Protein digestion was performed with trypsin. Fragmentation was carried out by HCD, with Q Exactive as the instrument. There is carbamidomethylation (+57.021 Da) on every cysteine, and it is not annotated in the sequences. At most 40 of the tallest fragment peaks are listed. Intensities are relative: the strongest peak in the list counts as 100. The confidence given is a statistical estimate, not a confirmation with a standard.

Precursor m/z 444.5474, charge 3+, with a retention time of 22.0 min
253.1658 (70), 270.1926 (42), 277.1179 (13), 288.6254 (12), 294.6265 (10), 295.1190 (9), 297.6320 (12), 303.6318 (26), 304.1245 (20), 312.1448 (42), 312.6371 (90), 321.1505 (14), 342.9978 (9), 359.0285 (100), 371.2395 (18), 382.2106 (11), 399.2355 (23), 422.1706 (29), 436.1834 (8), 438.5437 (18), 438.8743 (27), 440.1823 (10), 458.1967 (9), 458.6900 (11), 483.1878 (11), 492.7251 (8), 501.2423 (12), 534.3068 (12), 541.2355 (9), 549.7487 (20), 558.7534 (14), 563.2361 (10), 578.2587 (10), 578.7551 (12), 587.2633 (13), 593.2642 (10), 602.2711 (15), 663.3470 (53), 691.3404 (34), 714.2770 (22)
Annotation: no assignments
Putative peptide: no confident match